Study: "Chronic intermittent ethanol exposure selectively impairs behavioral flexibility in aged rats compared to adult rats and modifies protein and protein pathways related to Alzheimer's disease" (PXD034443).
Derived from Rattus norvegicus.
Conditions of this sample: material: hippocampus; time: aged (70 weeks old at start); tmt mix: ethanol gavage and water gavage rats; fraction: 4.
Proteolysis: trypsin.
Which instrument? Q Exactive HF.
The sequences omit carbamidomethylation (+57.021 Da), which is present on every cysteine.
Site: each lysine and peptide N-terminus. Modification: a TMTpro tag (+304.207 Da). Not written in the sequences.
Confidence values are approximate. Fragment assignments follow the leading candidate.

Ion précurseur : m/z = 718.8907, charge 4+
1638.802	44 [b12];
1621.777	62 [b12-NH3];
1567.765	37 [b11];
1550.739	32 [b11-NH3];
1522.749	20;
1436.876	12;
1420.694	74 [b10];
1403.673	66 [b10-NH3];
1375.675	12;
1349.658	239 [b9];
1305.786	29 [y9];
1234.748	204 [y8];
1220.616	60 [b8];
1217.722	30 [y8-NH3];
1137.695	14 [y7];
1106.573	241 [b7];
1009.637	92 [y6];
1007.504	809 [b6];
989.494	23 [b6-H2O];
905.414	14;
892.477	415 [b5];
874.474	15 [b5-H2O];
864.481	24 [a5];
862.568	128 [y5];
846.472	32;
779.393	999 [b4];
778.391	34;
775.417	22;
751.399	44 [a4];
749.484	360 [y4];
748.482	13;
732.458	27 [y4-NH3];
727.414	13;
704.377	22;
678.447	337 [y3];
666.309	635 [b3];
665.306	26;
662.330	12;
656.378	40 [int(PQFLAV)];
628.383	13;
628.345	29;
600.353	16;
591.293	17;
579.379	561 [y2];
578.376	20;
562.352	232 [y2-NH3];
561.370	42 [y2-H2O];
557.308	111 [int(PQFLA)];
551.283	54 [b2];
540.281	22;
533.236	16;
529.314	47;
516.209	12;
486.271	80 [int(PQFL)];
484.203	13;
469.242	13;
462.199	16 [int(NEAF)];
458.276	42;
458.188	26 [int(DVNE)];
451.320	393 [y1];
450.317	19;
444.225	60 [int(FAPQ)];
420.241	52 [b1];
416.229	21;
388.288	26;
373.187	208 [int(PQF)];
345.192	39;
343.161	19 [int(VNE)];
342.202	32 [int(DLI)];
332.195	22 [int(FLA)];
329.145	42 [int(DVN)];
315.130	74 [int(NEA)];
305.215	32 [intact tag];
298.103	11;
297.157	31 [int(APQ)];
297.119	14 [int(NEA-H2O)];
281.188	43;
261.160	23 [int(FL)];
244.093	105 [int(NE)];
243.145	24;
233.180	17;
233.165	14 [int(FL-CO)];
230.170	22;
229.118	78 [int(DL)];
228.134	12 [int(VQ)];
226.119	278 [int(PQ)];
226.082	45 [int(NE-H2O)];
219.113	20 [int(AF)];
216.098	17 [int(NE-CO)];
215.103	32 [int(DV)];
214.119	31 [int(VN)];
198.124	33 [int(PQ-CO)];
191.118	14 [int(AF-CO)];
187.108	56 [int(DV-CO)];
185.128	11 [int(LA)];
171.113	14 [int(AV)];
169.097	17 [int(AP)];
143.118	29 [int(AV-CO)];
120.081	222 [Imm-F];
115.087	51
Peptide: DMDLIDVNEAFAPQFLAVQK
Match confidence: 99%
Close rivals: none in contention
Chemical formula: C118[13C]14H208N26[15N]4O38S; Calculated monoisotopic mass: 2871.5338 Da; Intensity explained: 91%; Bonds covered: 19 of 19; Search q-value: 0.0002; From protein: 3-ketoacyl-CoA thiolase, mitochondrial (Acaa2, P13437); Species: Rattus norvegicus; Residues the ladder does not order: none